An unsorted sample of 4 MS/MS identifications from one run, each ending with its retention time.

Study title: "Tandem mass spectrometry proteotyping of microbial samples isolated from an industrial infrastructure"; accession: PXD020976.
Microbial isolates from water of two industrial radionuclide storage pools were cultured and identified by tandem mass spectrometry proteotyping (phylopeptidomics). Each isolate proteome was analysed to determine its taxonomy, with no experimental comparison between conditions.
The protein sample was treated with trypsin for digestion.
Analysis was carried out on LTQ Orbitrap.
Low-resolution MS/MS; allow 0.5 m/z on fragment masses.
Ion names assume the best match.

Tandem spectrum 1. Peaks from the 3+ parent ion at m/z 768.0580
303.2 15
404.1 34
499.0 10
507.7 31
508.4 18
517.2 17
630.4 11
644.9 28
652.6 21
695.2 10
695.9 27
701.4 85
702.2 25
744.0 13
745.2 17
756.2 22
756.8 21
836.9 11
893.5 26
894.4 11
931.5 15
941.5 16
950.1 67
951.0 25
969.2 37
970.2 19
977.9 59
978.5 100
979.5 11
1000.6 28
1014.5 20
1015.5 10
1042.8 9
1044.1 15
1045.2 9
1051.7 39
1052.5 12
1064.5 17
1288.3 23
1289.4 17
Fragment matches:
- y2+, 303.2
- y3+, 404.1
- y4+, 517.2
- y5+, 630.4
- y6+, 745.2
- y9+, 1014.5
- y9++, 507.7
- y18++, 977.9
- y18+++, 652.6
- y19++, 1051.7
- b12++, 644.9
- b14++, 744.0
- b16++, 836.9
- b17++, 893.5
- b18++, 950.1
- b19++, 1000.6
- b20++, 1064.5
- b18-NH3++ or b18-H2O++, 941.5
- y9+ isotope, 1015.5
Proposed peptide: SLFPDVDKAADEPTADLLTQR
Posterior probability: 99%
Lower-ranked matches: nothing close
RT (min): 22.9

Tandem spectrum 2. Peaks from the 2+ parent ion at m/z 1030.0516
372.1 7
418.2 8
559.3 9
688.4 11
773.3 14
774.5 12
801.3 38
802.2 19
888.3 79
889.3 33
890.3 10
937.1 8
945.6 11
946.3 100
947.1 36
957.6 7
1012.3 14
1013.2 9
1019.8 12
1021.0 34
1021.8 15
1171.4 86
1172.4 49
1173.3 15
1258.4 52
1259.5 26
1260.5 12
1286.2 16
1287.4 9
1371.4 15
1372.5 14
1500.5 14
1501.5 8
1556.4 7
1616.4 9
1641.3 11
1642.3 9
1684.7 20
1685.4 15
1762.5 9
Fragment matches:
- y4+, 418.2
- y7+, 773.3
- y12+, 1258.4
- y13+, 1371.4
- y14+, 1500.5
- y16+, 1762.5
- y17++, 946.3
- b5+, 559.3
- b6+, 688.4
- b7+, 801.3
- b12+, 1286.2
- y8+ or b8+, 888.3
- y11+ or b11+, 1171.4
- parent-H2O++, 1021.0
- b7+ isotope, 802.2
- y12+ isotope, 1259.5
- b12+ isotope, 1287.4
- y13+ isotope, 1372.5
- y14+ isotope, 1501.5
Proposed peptide: APKFDELSPSVDLLETGIK
Posterior probability: 99%
Lower-ranked matches: nothing close
RT (min): 23.3

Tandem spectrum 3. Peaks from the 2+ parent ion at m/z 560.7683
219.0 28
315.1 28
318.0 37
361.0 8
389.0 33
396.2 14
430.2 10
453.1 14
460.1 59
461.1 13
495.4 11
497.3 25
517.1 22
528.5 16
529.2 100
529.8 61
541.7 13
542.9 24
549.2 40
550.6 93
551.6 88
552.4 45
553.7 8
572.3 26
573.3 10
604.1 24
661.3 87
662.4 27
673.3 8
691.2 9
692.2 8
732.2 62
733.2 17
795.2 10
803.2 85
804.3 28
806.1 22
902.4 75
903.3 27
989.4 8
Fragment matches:
- y3+, 315.1
- y4+, 430.2
- y7+, 661.3
- y8+, 732.2
- y9+, 803.2
- y10+, 902.4
- b2+, 219.0
- b3+, 318.0
- b4+, 389.0
- b5+, 460.1
- b8+, 691.2
- b10+, 903.3
- b8-H2O+, 673.3
- a4+, 361.0
- y5+ or b6+, 517.1
- y6+ or b7+, 604.1
- b5+ isotope, 461.1
- y7+ isotope, 662.4
- y8+ isotope, 733.2
- y9+ isotope, 804.3
Proposed peptide: AM[Oxidation]VAAGSSDPAK
Posterior probability: 99%
Lower-ranked matches: nothing close
RT (min): 6.1

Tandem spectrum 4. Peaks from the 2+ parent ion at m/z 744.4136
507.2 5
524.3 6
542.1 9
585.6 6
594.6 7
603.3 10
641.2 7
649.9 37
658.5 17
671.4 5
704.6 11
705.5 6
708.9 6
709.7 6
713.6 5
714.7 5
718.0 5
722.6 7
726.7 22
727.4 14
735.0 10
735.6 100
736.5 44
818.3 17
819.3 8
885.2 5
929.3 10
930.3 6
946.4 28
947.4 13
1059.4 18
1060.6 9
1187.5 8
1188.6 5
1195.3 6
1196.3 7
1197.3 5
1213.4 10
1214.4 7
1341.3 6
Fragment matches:
- y5+, 603.3
- y7+, 818.3
- y8+, 946.4
- y9+, 1059.4
- y10+, 1187.5
- y11++, 658.5
- y12++, 708.9
- b5+, 542.1
- b8+, 885.2
- b11+, 1213.4
- y8-NH3+, 929.3
- parent-H2O++, 735.6
- y7+ isotope, 819.3
- y8-NH3+ isotope, 930.3
- y8+ isotope, 947.4
- y9+ isotope, 1060.6
- y10+ isotope, 1188.6
- b11+ isotope, 1214.4
Proposed peptide: ATQQLQNTSQLKK
Posterior probability: 99%
Lower-ranked matches: nothing close
RT (min): 7.0